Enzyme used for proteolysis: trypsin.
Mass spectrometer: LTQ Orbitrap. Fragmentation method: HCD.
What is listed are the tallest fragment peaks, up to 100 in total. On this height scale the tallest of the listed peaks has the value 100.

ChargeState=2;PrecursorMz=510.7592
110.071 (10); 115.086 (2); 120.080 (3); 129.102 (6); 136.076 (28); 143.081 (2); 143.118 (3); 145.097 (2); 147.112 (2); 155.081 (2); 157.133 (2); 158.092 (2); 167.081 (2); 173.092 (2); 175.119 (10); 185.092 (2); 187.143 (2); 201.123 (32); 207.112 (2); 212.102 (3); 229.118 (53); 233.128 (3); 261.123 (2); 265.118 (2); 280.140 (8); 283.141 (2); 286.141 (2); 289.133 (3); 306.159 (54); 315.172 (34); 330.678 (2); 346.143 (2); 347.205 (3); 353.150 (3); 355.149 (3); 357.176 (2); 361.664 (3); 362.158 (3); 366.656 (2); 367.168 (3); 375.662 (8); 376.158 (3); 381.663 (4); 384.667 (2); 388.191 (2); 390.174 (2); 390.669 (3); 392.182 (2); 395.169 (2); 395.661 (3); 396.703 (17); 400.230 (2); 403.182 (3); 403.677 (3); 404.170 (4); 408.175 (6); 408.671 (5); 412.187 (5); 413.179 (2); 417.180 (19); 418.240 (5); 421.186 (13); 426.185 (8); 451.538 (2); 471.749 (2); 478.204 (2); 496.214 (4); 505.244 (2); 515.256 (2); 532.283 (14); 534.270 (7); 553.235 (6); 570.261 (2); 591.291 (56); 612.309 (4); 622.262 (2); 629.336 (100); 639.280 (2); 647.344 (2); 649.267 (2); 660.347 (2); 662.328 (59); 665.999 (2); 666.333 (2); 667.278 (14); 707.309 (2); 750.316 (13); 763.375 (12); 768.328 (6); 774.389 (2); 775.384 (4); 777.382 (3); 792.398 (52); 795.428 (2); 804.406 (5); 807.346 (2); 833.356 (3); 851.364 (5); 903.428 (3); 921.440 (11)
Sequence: VEYPNATAR
Estimated confidence: very high
Elemental formula: C44H69N13O15; Precursor error: +0.2 ppm; Matched intensity: 47%; Bonds covered: 7 of 8; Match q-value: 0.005; Neutral mass: 1019.504 Da; Peptide ends: one end was not made by the enzyme; Residues the ladder does not order: T7-A8
Ion assignments: 629.336 (y6), 229.118 (b2), 792.398 (y7), 315.172 (y6++), 201.123 (a2), 136.076 (immonium Y), 396.703 (y7++), 532.283 (y5), 921.440 (y8), 175.119 (y1), 418.240 (y4), 612.309 (y6-NH3), 347.205 (y3), 233.128 (int(YP-CO)), 212.102 (int(PN)), 903.428 (y8-H2O), 388.191 (y7-NH3++), 392.182 (b3), 145.097 (int(AT-CO)), 173.092 (int(AT)), 261.123 (int(YP)), 155.081 (int(AT-H2O)), 158.092 (y1-NH3), 774.389 (y7-H2O), 515.256 (y5-NH3), 400.230 (y4-H2O), 283.141 (int(PNA))